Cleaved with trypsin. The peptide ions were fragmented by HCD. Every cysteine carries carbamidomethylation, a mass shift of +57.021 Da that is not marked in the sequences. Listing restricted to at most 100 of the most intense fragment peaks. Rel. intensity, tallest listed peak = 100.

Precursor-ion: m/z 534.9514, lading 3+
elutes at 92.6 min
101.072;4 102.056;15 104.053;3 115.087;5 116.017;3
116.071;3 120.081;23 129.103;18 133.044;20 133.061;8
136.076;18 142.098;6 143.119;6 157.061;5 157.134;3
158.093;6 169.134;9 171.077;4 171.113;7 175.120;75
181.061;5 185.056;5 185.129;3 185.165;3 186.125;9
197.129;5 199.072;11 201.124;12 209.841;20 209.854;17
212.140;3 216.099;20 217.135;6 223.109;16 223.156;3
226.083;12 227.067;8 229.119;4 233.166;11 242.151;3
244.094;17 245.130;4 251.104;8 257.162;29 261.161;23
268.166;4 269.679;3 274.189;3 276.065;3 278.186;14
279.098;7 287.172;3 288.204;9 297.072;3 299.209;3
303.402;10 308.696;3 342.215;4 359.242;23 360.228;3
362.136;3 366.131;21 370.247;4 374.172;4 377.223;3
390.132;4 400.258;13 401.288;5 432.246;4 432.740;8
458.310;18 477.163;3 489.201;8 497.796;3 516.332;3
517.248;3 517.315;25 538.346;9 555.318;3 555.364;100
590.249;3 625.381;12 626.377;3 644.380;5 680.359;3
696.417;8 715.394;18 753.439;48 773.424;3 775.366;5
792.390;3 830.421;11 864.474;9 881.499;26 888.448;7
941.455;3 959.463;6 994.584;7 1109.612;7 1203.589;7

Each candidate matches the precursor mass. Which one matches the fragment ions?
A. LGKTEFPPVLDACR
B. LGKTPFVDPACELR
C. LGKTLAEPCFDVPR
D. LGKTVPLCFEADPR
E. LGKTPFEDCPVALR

The answer is LGKTPFEDCPVALR, option E.

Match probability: 99%
Marked peaks: 175.120 is y1; 288.204 is y2; 359.242 is y3; 458.310 is y4; 555.364 is y5; 278.186 is y5(2+); 715.394 is y6; 830.421 is y7; 959.463 is y8; 1203.589 is y10; 171.113 is b2; 299.209 is b3; 400.258 is b4; 644.380 is b6; 773.424 is b7; 888.448 is b8; 158.093 is y1-NH3; 342.215 is y3-NH3; 941.455 is y8-H2O; 143.119 is a2; 268.166 is internal-PVA; 287.172 is internal-GKT; 374.172 is internal-PFE; 489.201 is internal-PFED; 102.056 is Imm-E; 120.081 is Imm-F; 133.044 is Imm-C(cam)
Probable co-eluting peptide: NESYDIQGASHLLR (3+, m/z 534.94): 244.094 is b2; 401.288 is y3; 538.346 is y4; 625.381 is y5; 696.417 is y6; 753.439 is y7; 881.499 is y8; 994.584 is y9; 1109.612 is y10